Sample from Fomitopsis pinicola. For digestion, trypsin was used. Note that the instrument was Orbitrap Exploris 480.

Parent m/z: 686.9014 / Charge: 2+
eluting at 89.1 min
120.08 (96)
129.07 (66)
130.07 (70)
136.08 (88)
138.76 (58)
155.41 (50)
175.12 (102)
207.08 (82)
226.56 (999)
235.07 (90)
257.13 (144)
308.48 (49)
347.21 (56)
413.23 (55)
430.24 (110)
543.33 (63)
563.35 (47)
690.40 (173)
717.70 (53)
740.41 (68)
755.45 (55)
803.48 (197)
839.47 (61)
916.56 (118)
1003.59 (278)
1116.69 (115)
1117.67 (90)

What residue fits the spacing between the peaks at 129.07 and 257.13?
Spacing 128.06 -> glutamine (Q), residue mass 128.06.

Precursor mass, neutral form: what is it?
1371.788 Da, from (m/z − 1.00728) × 2.

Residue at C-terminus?
Arginine, R.

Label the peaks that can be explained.
  175.12 y1+
  430.24 y4+
  543.33 y5+
  690.40 y6+
  803.48 y7+
  916.56 y8+
  1003.59 y9+
  1116.69 y10+
  129.07 b2+
  257.13 b3+
  120.08 imm. F

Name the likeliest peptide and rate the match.
- GAQLSLLFLPTGR - 99%

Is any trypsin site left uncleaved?
Zero missed sites.

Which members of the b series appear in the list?
b2 and b3.

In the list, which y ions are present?
y1, y4, y5, y6, y7, y8, y9 and y10.

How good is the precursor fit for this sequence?
Expected m/z 686.9010; deviation +0.6 ppm.